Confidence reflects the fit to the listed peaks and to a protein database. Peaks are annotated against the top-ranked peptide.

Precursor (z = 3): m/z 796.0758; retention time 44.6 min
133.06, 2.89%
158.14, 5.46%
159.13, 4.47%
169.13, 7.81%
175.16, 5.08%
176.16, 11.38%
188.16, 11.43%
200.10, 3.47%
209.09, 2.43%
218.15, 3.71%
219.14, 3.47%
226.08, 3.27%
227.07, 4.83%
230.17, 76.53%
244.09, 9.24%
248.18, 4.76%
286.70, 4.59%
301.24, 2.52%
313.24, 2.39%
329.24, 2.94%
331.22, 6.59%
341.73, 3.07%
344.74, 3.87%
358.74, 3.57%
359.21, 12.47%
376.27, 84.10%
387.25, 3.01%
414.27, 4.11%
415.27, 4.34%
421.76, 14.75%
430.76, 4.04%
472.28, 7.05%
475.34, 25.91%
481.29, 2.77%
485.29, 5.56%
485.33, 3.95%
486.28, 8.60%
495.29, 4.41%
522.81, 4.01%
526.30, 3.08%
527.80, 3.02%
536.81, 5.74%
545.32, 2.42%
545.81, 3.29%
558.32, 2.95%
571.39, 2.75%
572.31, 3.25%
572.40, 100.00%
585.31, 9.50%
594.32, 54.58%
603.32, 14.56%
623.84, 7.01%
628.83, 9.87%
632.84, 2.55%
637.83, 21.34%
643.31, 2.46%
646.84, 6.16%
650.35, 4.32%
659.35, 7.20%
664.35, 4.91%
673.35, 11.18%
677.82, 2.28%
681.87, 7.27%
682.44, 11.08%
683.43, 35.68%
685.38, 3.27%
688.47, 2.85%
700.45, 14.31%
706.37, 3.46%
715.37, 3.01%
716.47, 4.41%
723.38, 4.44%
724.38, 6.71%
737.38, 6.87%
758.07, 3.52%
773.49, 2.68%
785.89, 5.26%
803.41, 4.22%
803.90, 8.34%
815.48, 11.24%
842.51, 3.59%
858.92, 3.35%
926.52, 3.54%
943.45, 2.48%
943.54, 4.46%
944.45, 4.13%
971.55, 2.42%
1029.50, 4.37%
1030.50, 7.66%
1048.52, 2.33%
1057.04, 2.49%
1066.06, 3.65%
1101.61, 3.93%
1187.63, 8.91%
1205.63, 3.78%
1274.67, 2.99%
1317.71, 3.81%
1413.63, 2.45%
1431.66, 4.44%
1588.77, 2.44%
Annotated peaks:
200.10,internal-AQ
230.17,cleaved tag
244.09,internal-QD
286.70,y3(2+)
331.22,a1
358.74,b2(2+)
359.21,b1
376.27,y1
387.25,b3(2+)
421.76,b4-98(2+)
475.34,y2
486.28,b5-98(2+)
536.81,b6-98(2+)
572.40,y3
594.32,b7-98(2+)
637.83,b8-98(2+)
643.31,b7(2+)
673.35,b9-98(2+)
677.82,b8-18(2+)
682.44,y4-18
683.43,y4-17
688.47,a2
700.45,y4
716.47,b2
737.38,b10-98(2+)
773.49,b3
815.48,y5
842.51,b4-98
858.92,b12-98(2+)
926.52,y6-17
943.54,y6
971.55,b5-98
1101.61,y8
1187.63,b7-98
1274.67,b8-98
1588.77,b11-98
Ranked matches: {"(+229.16)-EK(+229.16)GS(+79.97)ETDSAQDQPVK(+229.16)": "medium", "(+229.16)-EK(+229.16)GSET(+79.97)DSAQDQPVK(+229.16)": "very low"}
The fragments leave the site open.
Source protein: Glycylpeptide N-tetradecanoyltransferase 1 (NMT1, P30419) | Residues: 66-80 | Observed mass: 2385.206 Da

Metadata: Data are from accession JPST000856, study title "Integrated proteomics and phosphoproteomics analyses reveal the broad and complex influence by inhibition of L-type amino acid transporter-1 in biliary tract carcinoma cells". The biological material was derived from Homo sapiens. Cleaved with trypsin. The spectra were recorded on Q Exactive.